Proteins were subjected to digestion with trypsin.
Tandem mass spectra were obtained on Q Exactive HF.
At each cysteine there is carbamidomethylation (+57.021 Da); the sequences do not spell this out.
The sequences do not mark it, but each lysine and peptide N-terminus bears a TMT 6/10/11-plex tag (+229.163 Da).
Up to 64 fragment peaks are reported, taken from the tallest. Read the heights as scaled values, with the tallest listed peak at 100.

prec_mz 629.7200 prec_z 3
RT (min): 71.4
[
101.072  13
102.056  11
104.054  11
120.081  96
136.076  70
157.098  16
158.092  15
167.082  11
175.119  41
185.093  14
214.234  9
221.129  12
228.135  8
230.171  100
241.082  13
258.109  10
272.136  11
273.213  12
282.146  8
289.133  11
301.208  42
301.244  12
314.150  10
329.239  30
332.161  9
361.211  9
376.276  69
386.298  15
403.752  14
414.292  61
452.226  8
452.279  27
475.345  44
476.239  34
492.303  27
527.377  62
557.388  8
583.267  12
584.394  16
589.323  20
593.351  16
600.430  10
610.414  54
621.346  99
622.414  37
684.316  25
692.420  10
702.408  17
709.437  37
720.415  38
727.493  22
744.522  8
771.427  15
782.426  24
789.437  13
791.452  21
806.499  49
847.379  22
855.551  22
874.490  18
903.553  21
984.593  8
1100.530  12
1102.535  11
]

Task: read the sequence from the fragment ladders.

The 3+ precursor ion, m/z 629.7200, has neutral mass 1886.138 Da.

y fragments, read from the C-terminus, starting with one water and one proton (19.018):
y1 376.276: +357.258 = K(+229.16)
y2 475.345: +99.069 = V
y3 622.414: +147.069 = F
y5 806.499: +184.085 = tentatively P + S, order unknown
y6 903.553: +97.054 = P
From the end of the y ladder to the whole peptide (MH+): 983.59 = a gap of unknown composition

b ladder (N-terminus first), start = proton (1.007):
b1 301.208: +300.201 = A with the terminal +229.16
b2 414.292: +113.084 = L/I
b3 527.377: +113.085 = L/I
b5 727.493: +200.116 = tentatively L/I + S, or T + V, order unknown
b6 855.551: +128.058 = Q
b7 984.593: +129.042 = E

Putting the steps together: ALL[200.116]QEP[184.085]FVK. This is not a full sequence. L = Leu or Ile.

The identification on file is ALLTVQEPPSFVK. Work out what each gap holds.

200.116 = TV (calculated 200.116)
184.085 = PS (calculated 184.085)
Whole peptide: calculated 1886.128 Da, measured 1886.138.

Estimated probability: 99%
Assignments: 101.072 -> imm. Q; 102.056 -> imm. E; 120.081 -> imm. F; 157.098 -> int(PS-CO); 167.082 -> int(PS-H2O); 185.093 -> int(PS); 228.135 -> int(VQ); 230.171 -> cleaved tag; 258.109 -> int(QE); 273.213 -> a(1); 282.146 -> int(PPS); 301.208 -> b(1); 314.150 -> int(PSF-H2O); 332.161 -> int(PSF); 376.276 -> y(1); 386.298 -> a(2); 403.752 -> y(5) 2+; 414.292 -> b(2); 452.279 -> y(6) 2+; 475.345 -> y(2); 527.377 -> b(3); 610.414 -> b(4)-H2O; 622.414 -> y(3); 692.420 -> y(4)-NH3; 727.493 -> b(5); 806.499 -> y(5); 855.551 -> b(6); 903.553 -> y(6); 984.593 -> b(7)
Looks chimeric with: VYEVATFYTMYNR, 3+, precursor 629.32. Ions: 175.119 -> y(1); 452.226 -> y(3); 492.303 -> b(2); 583.267 -> y(4); 621.346 -> b(3); 684.316 -> y(5); 720.415 -> b(4); 791.452 -> b(5); 847.379 -> y(6)